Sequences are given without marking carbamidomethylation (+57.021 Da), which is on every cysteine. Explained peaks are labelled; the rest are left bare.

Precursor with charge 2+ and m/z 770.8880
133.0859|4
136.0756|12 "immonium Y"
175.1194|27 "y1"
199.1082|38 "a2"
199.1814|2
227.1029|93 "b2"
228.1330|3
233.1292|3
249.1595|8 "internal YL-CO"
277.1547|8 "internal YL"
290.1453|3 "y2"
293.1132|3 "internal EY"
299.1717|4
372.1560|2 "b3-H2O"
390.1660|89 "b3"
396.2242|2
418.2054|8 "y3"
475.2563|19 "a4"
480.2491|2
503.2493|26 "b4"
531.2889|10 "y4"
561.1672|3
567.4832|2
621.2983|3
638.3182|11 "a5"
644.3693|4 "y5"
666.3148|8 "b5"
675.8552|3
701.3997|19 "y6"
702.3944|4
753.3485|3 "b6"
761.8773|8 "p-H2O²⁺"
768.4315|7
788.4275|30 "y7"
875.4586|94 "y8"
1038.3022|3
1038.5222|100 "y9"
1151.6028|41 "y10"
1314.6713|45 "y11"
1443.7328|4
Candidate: PEYLYSSGLLQDR
P(correct): 0.99
Chemical formula: C69H105N17O23 | Error: +2.9 ppm | Cleavages seen: 11 of 12 | Source protein: Acyl-coenzyme A thioesterase MBLAC2 (MBLAC2, Q68D91) | Residues: 54-66 | Species: Homo sapiens | Measured neutral mass: 1539.761 Da

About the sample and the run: Organism: Homo sapiens. The spectra were recorded with HCD fragmentation.